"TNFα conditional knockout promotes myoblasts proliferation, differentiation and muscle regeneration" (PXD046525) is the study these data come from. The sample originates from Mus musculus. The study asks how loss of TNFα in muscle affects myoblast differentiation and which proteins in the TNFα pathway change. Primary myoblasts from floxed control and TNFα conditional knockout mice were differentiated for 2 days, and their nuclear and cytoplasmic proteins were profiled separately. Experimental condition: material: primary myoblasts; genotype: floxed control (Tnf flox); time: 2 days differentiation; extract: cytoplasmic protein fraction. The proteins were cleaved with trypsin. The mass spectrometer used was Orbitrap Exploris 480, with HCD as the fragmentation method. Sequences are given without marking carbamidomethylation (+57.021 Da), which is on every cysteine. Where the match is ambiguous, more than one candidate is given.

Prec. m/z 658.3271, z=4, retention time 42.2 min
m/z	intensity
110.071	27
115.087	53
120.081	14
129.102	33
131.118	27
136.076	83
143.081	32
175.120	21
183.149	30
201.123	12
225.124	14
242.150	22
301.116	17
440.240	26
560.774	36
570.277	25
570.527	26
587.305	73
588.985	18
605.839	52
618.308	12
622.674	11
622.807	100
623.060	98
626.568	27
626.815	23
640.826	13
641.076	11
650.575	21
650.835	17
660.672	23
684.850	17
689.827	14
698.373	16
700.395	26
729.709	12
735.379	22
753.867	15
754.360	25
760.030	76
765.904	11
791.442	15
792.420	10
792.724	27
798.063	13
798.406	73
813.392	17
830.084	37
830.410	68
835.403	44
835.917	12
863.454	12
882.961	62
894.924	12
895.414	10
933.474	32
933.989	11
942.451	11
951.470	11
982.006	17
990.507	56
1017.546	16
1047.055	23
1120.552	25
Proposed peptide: AAPIHEQTLYKEEPCYIFHQR
Confidence: very strong
Other possibilities: none in contention
Modifications: only the fixed ones | Monoisotopic mass: 2629.2747 Da | Error: +1.7 ppm | Backbone bonds with an ion: 12 of 20 | Protein's organism: Mus musculus | Order taken from the database: P3-I4, H5-Q7, T8-L9, P14-C15, H19-Q20
Fragment assignments: imm H 110.071; a2 115.087; imm F 120.081; imm Y 136.076; b2 143.081; y1 175.120; y3 440.240; y8^2+ 560.774; y4-NH3 570.277; y4 587.305; y19^4+ 622.807; y19^4+ isotope 623.060; y10^2+ 689.827; y5 700.395; y11^2+ 753.867; y17^3+ 760.030; y19^3+ 830.084; b8-H2O 830.410; y12^2+ 835.403; y6 863.454; y14-H2O^2+ 933.474; y14^2+ 942.451; y8 1120.552